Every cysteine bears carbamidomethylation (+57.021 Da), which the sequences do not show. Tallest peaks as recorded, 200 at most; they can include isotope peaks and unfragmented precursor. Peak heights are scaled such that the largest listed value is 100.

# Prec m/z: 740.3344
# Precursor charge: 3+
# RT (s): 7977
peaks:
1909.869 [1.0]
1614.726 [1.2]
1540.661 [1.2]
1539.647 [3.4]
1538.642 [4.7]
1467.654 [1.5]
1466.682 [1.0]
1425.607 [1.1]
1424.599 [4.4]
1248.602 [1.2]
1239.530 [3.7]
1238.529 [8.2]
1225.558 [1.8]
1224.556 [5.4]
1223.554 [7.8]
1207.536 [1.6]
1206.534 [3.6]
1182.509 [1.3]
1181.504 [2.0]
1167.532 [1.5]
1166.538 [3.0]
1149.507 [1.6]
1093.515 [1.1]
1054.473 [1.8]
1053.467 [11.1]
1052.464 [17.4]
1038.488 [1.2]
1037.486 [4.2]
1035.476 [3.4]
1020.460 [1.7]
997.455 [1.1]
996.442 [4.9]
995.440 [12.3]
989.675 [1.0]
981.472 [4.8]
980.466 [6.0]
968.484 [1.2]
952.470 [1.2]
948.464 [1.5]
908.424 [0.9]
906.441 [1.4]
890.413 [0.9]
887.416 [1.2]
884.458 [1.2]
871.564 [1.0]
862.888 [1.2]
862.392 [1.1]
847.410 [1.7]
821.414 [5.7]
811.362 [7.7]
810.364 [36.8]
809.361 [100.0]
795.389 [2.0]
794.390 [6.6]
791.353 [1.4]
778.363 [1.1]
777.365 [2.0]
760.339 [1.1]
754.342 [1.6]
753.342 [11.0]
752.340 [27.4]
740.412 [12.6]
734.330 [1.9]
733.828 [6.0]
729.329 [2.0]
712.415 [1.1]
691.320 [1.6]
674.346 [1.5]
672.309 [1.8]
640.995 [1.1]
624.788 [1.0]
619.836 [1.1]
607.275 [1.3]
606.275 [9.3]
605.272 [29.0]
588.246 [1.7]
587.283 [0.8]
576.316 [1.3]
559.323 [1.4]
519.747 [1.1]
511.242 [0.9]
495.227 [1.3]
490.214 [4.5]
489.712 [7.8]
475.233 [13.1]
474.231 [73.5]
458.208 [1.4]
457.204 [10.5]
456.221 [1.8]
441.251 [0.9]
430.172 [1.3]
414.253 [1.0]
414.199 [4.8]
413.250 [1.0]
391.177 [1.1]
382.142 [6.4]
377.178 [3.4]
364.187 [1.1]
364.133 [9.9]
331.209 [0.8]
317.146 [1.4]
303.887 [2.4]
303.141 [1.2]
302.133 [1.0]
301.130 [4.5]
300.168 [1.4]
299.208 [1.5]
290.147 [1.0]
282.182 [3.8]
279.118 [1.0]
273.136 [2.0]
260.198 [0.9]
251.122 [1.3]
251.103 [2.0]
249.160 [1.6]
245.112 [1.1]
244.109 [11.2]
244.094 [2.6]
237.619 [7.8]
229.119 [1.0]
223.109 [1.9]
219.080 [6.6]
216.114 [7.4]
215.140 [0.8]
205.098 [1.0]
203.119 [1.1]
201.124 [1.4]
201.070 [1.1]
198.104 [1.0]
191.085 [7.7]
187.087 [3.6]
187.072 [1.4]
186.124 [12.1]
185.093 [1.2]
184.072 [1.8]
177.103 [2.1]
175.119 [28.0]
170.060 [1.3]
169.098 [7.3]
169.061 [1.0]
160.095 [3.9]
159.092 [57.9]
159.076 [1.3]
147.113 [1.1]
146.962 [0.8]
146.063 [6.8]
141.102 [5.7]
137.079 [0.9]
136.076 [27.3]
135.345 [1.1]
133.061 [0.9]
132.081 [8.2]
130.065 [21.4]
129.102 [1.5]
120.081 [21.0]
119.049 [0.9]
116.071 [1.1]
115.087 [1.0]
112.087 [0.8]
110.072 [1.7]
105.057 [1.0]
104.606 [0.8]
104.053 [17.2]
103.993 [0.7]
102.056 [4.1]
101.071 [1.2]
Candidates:
* [+42.0106]-M[+15.9949]SYLKNWGEGWGFMPSDR	90%
Theoretical neutral mass: 2217.9612 Da | Mass error: +9.1 ppm | Intensity explained: 72% | Observed mass: 2217.981 Da | Residues the ladder does not order: M1-Y3, L4-K5
Labelled peaks: 102.056 = imm. E, 104.053 = imm. M, 105.057 = imm. M isotope, 112.087 = imm. R-NH3, 120.081 = imm. F, 136.076 = imm. Y, 137.079 = imm. Y isotope, 159.076 = internal GE-CO, 159.092 = imm. W, 160.095 = imm. W isotope, 169.061 = internal GE-H2O, 175.119 = y1, 177.103 = internal GF-CO, 185.093 = internal PS, 187.072 = internal GE, 205.098 = internal GF, 216.114 = internal WG-CO, 223.109 = internal SY-CO, 237.619 = y4^2+, 244.094 = internal GEG, 244.109 = internal WG, 245.112 = internal WG isotope, 251.103 = internal SY, 251.122 = internal FM-CO, 273.136 = internal NW-CO, 279.118 = internal FM, 290.147 = y2, 301.130 = internal NW, 302.133 = internal NW isotope, 303.141 = y5^2+, 364.187 = internal SYL, 377.178 = y3, 391.177 = internal WGF, 430.172 = internal WGEG, 456.221 = y4-H2O, 457.204 = y4-NH3, 458.208 = y4-NH3 isotope, 474.231 = y4, 475.233 = y4 isotope, 489.712 = y8-NH3^2+, 490.214 = y8-NH3^2+ isotope, 588.246 = y5-NH3, 605.272 = y5, 606.275 = y5 isotope, 607.275 = y5 2nd isotope, 752.340 = y6, 753.342 = y6 isotope, 754.342 = y6 2nd isotope, 777.365 = b6-H2O, 778.363 = b6-H2O isotope, 791.353 = y7-H2O, 809.361 = y7, 810.364 = y7 isotope, 811.362 = y7 2nd isotope, 890.413 = y15^2+, 995.440 = y8, 996.442 = y8 isotope, 997.455 = y8 2nd isotope, 1020.460 = b8-H2O, 1052.464 = y9, 1053.467 = y9 isotope, 1054.473 = y9 2nd isotope, 1149.507 = b9-H2O, 1181.504 = y10, 1182.509 = y10 isotope, 1206.534 = b10-H2O, 1207.536 = b10-H2O isotope, 1238.529 = y11, 1239.530 = y11 isotope, 1424.599 = y12, 1425.607 = y12 isotope, 1538.642 = y13, 1539.647 = y13 isotope, 1540.661 = y13 2nd isotope

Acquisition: The analysed material came from Homo sapiens. Sample details: material: stimulated saliva; extract: LysC and trypsin digest; method: nano-LC C18 reversed phase, Q Exactive HF, top12 DDA HCD. The peptides come from proteins digested with trypsin. Ion dissociation was performed by HCD.